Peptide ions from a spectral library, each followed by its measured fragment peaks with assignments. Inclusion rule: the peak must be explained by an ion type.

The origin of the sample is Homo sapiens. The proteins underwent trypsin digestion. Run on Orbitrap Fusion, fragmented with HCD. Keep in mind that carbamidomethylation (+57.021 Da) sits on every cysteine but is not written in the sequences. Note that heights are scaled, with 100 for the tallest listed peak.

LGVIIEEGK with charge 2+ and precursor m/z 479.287
mz:72.082; height:76; id:immonium V
mz:84.082; height:5; id:immonium K-NH3
mz:86.097; height:100; id:immonium L/I
mz:129.103; height:10; id:y1-H2O
mz:130.087; height:3; id:y1-NH3
mz:143.119; height:5; id:a2
mz:147.113; height:8; id:y1
mz:157.098; height:1; id:int GV
mz:171.114; height:21; id:b2
mz:185.166; height:13; id:int VI-CO
mz:186.125; height:2; id:y2-H2O
mz:199.181; height:5; id:int II-CO
mz:204.135; height:13; id:y2
mz:213.161; height:6; id:int VI
mz:215.139; height:1; id:int IE-CO
mz:227.177; height:4; id:int II
mz:242.188; height:2; id:a3
mz:243.135; height:4; id:int IE
mz:259.093; height:1; id:int EE
mz:270.183; height:27; id:b3
mz:315.168; height:9; id:y3-H2O
mz:316.117; height:1; id:int EEG
mz:333.179; height:15; id:y3
mz:344.700; height:2; id:y6++
mz:355.272; height:6; id:a4
mz:356.220; height:2; id:int IIE
mz:372.178; height:3; id:int IEE
mz:383.267; height:5; id:b4
mz:429.200; height:1; id:int IEEG
mz:444.211; height:8; id:y4-H2O
mz:462.222; height:19; id:y4
mz:485.262; height:2; id:int IIEE
mz:575.306; height:42; id:y5
mz:688.391; height:40; id:y6
mz:787.459; height:9; id:y7
mz:844.481; height:29; id:y8
Estimated confidence: 99%

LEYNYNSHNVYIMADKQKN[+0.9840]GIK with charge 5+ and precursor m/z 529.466
mz:215.140; height:68; id:a2
mz:243.135; height:56; id:b2
mz:317.220; height:39; id:y3
mz:406.194; height:18; id:b3
mz:408.751; height:16; id:y7++
mz:432.247; height:34; id:y4
mz:501.784; height:52; id:y9++
mz:560.345; height:11; id:y5
mz:567.305; height:100; id:y10++
mz:568.243; height:17; id:b9++
mz:617.781; height:26; id:b10++
mz:623.846; height:31; id:y11++
mz:654.338; height:13; id:y17+++
mz:688.403; height:20; id:y6
mz:705.383; height:15; id:y12++
mz:708.692; height:17; id:y18+++
mz:746.713; height:12; id:y19+++
mz:816.498; height:16; id:y7
mz:931.522; height:13; id:y8
mz:1002.567; height:17; id:y9
mz:1133.609; height:11; id:y10
mz:1234.552; height:22; id:b10
Estimated confidence: 98%